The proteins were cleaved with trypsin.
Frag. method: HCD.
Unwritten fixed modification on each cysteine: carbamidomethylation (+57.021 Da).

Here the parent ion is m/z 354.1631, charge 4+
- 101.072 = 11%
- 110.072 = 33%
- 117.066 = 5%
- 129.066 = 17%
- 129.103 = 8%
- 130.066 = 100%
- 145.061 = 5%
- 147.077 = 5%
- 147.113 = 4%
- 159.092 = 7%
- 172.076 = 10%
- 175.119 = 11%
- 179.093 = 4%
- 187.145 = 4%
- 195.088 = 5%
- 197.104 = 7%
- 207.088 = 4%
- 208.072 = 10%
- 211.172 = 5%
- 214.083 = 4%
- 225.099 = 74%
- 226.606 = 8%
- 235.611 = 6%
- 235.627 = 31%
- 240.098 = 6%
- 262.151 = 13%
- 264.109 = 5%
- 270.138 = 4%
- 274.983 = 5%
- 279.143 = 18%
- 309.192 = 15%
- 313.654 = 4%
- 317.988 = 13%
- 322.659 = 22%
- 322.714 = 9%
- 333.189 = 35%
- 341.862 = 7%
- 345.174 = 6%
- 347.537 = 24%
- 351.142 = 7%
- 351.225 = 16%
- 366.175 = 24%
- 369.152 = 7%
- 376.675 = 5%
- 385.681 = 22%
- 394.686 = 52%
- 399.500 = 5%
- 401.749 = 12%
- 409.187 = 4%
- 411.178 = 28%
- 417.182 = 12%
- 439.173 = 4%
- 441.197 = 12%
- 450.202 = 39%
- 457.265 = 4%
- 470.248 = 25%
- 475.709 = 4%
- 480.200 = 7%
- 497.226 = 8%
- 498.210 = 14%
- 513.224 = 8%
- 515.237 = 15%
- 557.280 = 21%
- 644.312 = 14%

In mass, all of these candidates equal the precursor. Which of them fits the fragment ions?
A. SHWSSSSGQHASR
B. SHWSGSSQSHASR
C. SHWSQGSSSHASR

Choice C, SHWSQGSSSHASR. Matched b and y ion counts: 8 for A, 10 for B and 14 for C.

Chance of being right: 99%
Matched peaks: 225.10 (b2), 394.69 (y8²⁺), 450.20 (y9-NH3²⁺), 333.19 (y3), 110.07 (Imm-H), 235.63 (y4²⁺), 411.18 (b3), 470.25 (y4), 366.18 (y7²⁺), 322.66 (y6²⁺), 385.68 (y8-H2O²⁺), 557.28 (y5), 279.14 (y5²⁺), 644.31 (y6), 498.21 (b4), 262.15 (y2), 101.07 (Imm-Q), 175.12 (y1), 480.20 (b4-H2O), 197.10 (a2), 159.09 (Imm-W), 145.06 (int GS), 117.07 (int GS-CO), 270.14 (y5-H2O²⁺), 313.65 (y6-H2O²⁺), 207.09 (b2-H2O)